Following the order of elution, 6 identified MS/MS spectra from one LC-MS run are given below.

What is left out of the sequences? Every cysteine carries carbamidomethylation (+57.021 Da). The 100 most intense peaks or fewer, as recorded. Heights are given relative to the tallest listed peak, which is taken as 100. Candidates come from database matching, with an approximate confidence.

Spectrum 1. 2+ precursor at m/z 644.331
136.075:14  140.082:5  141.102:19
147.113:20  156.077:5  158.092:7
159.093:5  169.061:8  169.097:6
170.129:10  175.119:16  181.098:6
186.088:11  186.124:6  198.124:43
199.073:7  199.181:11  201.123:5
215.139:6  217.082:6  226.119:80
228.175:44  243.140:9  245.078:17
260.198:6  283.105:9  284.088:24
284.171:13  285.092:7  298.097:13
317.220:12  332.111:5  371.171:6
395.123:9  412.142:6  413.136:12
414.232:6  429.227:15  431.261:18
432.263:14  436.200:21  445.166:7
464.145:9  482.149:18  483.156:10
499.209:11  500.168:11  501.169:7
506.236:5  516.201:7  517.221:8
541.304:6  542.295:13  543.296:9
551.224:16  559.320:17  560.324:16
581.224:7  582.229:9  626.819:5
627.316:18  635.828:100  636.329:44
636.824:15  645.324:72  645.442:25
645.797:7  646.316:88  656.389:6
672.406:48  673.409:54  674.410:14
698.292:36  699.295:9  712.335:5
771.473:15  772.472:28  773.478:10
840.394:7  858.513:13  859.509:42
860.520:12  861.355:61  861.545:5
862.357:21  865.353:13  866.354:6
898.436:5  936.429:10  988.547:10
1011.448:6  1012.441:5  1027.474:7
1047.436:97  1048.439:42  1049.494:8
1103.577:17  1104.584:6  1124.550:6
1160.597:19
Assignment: QGDESVLQNGLK
Probability: 99%
What each peak is:
147.113 → y1
260.198 → y2
317.220 → y3
431.261 → y4
559.320 → y5
672.406 → y6
771.473 → y7
858.513 → y8
186.088 → b2
414.232 → y4-NH3
542.295 → y5-NH3
169.061 → b2-NH3
283.105 → b3-H2O
284.088 → b3-NH3
412.142 → b4-H2O
413.136 → b4-NH3
500.168 → b5-NH3
1011.448 → b10-NH3
158.092 → a2
635.828 → p-NH3++
332.111 → internal DES
285.092 → b3-NH3 isotope
501.169 → b5-NH3 isotope
543.296 → y5-NH3 isotope
636.329 → p-NH3++ isotope

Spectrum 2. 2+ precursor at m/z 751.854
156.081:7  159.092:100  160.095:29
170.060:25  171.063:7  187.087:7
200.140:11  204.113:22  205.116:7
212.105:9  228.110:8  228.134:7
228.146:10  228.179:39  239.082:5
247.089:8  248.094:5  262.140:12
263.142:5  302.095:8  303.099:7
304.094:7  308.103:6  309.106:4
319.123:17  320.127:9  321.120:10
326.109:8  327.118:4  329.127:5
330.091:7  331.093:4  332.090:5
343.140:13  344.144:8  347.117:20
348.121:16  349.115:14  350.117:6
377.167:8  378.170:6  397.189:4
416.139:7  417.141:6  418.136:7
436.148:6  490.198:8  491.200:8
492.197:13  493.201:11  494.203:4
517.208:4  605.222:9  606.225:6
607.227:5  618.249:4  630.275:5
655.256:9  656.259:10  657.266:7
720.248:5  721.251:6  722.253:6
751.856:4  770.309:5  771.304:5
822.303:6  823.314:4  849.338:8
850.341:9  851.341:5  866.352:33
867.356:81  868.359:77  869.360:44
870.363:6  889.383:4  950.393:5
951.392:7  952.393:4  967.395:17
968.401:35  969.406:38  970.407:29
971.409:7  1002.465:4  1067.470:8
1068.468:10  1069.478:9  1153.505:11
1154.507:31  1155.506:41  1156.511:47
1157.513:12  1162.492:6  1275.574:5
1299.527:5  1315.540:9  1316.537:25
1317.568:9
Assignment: NIICLMQHGTCR
Probability: 90%
What each peak is:
630.275 → y5
889.383 → y7
1002.465 → y8
1162.492 → y9
1275.574 → y10
228.134 → b2
200.140 → a2
751.856 → p++
Likely interfering peptide: WCSVTPNYDDDK [z=2] - y2 262.140, b2 347.117, y3 377.167, y4 492.197, y5 655.256, y7 866.352, y8 967.395, y10 1153.505

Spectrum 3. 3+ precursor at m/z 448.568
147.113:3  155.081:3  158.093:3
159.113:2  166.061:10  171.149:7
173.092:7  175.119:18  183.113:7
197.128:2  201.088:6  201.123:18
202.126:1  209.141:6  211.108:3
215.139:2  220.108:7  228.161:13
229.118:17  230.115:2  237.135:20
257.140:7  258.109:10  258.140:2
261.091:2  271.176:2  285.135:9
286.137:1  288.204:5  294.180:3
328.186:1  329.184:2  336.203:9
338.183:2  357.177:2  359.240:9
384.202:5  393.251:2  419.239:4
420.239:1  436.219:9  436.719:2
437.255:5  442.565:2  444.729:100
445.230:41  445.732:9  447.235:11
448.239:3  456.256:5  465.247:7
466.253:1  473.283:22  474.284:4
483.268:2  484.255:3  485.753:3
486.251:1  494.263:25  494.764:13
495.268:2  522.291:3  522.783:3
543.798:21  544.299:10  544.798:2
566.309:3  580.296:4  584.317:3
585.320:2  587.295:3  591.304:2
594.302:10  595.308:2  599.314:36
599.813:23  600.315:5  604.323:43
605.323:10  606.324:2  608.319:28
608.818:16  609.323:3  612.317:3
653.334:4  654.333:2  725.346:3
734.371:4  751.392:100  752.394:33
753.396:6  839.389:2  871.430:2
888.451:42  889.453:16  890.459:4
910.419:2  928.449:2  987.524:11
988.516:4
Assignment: GAEVVHFMNALR
Probability: 99%
What each peak is:
175.119 → y1
288.204 → y2
359.240 → y3
473.283 → y4
604.323 → y5
751.392 → y6
888.451 → y7
444.729 → y7++
987.524 → y8
494.263 → y8++
543.798 → y9++
608.319 → y10++
258.109 → b3
357.177 → b4
158.093 → y1-NH3
271.176 → y2-NH3
456.256 → y4-NH3
587.295 → y5-NH3
734.371 → y6-NH3
436.219 → y7-NH3++
485.753 → y8-NH3++
599.314 → y10-H2O++
230.115 → a3
329.184 → a4
442.565 → p-H2O+++
173.092 → internal AE-CO
201.088 → internal AE
201.123 → internal EV-CO
209.141 → internal VH-CO
211.108 → internal EV-H2O
229.118 → internal EV
237.135 → internal VH
257.140 → internal HF-CO
285.135 → internal HF
328.186 → internal EVV
336.203 → internal VVH
384.202 → internal VHF
465.247 → internal EVVH
483.268 → internal VVHF
202.126 → internal EV-CO isotope
286.137 → internal HF isotope
436.719 → y7-NH3++ isotope
445.230 → y7++ isotope
445.732 → y7++ 2nd isotope
466.253 → internal EVVH isotope
474.284 → y4 isotope
486.251 → y8-NH3++ isotope
494.764 → y8++ isotope
495.268 → y8++ 2nd isotope
544.299 → y9++ isotope
544.798 → y9++ 2nd isotope
599.813 → y10-H2O++ isotope
600.315 → y10-H2O++ 2nd isotope
605.323 → y5 isotope
606.324 → y5 2nd isotope
608.818 → y10++ isotope
609.323 → y10++ 2nd isotope
752.394 → y6 isotope
753.396 → y6 2nd isotope
889.453 → y7 isotope
890.459 → y7 2nd isotope

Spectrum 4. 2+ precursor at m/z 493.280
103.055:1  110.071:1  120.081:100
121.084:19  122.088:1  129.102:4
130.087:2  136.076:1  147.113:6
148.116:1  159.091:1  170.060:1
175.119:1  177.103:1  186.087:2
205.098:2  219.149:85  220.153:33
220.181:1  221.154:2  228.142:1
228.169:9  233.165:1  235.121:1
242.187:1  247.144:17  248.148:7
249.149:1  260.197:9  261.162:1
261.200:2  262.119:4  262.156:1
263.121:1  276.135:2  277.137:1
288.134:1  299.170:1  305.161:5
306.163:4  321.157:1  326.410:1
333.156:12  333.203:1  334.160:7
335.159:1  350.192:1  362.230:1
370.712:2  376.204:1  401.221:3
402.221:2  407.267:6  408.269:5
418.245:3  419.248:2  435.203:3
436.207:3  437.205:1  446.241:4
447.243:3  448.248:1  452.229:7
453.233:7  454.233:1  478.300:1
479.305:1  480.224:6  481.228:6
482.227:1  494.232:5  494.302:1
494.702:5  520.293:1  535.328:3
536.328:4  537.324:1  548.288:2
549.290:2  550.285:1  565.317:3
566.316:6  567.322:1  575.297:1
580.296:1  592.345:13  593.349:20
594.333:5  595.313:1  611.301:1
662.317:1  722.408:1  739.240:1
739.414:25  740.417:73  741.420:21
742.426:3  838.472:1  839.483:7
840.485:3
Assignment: FVFGGAFLK
Probability: 99%
What each peak is:
147.113 → y1
260.197 → y2
407.267 → y3
478.300 → y4
535.328 → y5
592.345 → y6
739.414 → y7
247.144 → b2
129.102 → y1-H2O
130.087 → y1-NH3
242.187 → y2-H2O
376.204 → b3-H2O
219.149 → a2
177.103 → internal FG-CO
186.087 → internal GGA
205.098 → internal FG
233.165 → internal FL-CO
261.162 → internal FL
262.119 → internal FGG
276.135 → internal GAF
333.156 → internal FGGA
120.081 → immonium F
121.084 → immonium F isotope
122.088 → immonium F 2nd isotope
148.116 → y1 isotope
220.153 → a2 isotope
221.154 → a2 2nd isotope
261.200 → y2 isotope
263.121 → internal FGG isotope
277.137 → internal GAF isotope

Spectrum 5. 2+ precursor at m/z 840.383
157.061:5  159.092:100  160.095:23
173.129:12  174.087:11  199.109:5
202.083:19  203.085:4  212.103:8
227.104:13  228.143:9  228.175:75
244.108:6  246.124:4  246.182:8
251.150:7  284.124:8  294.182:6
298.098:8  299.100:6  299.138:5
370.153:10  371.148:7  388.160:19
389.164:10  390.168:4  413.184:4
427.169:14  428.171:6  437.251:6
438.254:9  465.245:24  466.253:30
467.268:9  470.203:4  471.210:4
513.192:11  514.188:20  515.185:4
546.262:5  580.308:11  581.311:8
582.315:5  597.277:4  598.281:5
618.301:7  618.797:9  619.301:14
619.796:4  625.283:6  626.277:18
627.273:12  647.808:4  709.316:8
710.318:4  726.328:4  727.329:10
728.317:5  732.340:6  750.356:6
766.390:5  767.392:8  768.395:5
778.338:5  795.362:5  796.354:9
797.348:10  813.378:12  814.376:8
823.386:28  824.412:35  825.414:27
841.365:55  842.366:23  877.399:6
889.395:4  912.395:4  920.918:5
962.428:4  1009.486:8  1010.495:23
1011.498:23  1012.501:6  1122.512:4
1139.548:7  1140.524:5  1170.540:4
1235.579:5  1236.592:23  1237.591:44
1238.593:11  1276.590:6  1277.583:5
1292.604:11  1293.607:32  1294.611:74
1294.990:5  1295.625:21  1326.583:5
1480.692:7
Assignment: NSWGPEWGWNGYVK
Probability: 99%
What each peak is:
246.182 → y2
580.308 → y5
766.390 → y6
1009.486 → y8
1235.579 → y10
618.301 → y10++
1292.604 → y11
202.083 → b2
388.160 → b3
370.153 → b3-H2O
427.169 → b4-H2O
174.087 → a2
284.124 → internal GPE
413.184 → internal PEW
470.203 → internal WGPE
159.092 → immonium W
160.095 → immonium W isotope
203.085 → b2 isotope
389.164 → b3 isotope
390.168 → b3 2nd isotope
428.171 → b4-H2O isotope
581.311 → y5 isotope
582.315 → y5 2nd isotope
618.797 → y10++ isotope
619.301 → y10++ 2nd isotope

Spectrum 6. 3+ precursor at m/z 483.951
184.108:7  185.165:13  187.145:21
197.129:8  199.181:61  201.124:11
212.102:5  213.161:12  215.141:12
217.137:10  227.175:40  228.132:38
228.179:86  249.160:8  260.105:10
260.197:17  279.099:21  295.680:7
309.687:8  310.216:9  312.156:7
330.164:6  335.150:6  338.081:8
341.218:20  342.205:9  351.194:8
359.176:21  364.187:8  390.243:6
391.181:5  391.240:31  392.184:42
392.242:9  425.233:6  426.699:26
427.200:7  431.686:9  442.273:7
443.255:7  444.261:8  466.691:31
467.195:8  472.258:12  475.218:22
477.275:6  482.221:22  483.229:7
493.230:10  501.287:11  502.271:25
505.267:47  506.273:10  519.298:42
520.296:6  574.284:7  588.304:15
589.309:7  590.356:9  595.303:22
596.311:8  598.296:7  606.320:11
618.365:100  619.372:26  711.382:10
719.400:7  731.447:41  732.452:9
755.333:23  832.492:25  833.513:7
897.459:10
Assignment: LLYDITIVQMIK
Probability: 99%
What each peak is:
260.197 → y2
391.240 → y3
519.298 → y4
618.365 → y5
309.687 → y5++
731.447 → y6
227.175 → b2
390.243 → b3
505.267 → b4
719.400 → b6
832.492 → b7
501.287 → y4-H2O
502.271 → y4-NH3
199.181 → a2
477.275 → a4
312.156 → internal DIT-H2O
330.164 → internal DIT
341.218 → internal IVQ
359.176 → internal VQM
392.184 → internal LYD
472.258 → internal IVQM
493.230 → internal YDIT
392.242 → y3 isotope
506.273 → b4 isotope
619.372 → y5 isotope
732.452 → y6 isotope

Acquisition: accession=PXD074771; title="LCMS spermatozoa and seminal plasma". Source species: Equus caballus. Digest: trypsin. The peptide ions were fragmented by HCD; the mass spectrometer was Q Exactive HF.